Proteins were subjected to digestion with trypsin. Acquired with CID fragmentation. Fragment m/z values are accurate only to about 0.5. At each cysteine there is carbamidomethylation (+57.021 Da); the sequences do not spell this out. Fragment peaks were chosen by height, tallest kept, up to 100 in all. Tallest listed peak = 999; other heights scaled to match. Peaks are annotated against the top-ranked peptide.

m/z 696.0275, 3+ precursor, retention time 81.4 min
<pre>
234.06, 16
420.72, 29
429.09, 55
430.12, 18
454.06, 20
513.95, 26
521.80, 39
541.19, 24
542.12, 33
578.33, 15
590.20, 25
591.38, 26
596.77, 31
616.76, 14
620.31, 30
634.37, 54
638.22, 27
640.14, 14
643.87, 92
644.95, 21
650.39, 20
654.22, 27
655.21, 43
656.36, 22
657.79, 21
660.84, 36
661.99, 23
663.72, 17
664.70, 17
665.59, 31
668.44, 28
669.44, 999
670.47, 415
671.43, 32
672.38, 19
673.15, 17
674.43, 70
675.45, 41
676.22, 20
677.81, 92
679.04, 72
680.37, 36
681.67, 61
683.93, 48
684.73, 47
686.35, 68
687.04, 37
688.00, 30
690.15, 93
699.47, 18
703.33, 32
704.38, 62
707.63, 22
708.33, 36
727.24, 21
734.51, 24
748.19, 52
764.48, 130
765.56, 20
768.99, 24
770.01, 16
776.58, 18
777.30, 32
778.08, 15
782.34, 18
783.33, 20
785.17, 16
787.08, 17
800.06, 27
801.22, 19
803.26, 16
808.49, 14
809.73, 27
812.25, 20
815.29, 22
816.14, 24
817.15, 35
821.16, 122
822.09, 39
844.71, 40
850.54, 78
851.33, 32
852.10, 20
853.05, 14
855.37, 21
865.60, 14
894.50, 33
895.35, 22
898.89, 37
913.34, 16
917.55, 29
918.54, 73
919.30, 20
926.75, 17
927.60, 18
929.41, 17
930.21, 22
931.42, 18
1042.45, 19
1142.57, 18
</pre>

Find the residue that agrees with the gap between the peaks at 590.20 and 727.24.
The residue mass of histidine (H) is 137.06, which matches the gap of 137.04.

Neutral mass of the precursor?
Evaluating 3 × (m/z − 1.00728) gives 2085.061 Da.

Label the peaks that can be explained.
y5 at 590.20, y6 +H at 727.24, y9++ +SDL at 521.80, y11++ +ML at 643.87, y13++ +LQ at 764.48, y14++ +L at 821.16, y15++ +M(ox) at 894.50, precursor-H2O+++ at 690.15

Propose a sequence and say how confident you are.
{"QGLM(ox)LLQMLSDLHVQESK": 0.99}

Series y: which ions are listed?
y5, y6, y9, y11, y13, y14 and y15.

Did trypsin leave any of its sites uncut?
No missed sites.

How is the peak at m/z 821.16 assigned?
The peak at m/z 821.16 is y14++: the last 14 residues (LLQMLSDLHVQESK), charge 2+.